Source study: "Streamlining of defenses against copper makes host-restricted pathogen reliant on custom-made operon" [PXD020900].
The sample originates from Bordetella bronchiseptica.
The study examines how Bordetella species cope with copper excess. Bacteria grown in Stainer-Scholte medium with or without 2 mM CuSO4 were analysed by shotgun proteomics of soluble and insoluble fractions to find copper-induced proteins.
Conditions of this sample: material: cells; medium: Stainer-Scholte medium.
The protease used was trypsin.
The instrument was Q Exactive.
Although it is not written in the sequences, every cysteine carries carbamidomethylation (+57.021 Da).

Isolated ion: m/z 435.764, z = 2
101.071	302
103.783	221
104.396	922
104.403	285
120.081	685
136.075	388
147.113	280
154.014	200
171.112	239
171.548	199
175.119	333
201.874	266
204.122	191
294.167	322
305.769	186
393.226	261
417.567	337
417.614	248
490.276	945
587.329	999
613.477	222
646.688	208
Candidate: IGIPPAFR [confident, 99%]
Modifications: none
Monoisotopic mass: 869.5123 Da
Explained intensity: 46%
Bonds covered: 5 of 7
Source protein: Riboflavin synthase (ribE, A0ABR4RI44)
Protein positions: 124-131
Residues whose order the peaks leave open: I1-G2, A6-F7
Fragment assignments:
120.081,immonium F
171.112,b2
175.119,y1
294.167,y5^2
393.226,y3
490.276,y4
587.329,y5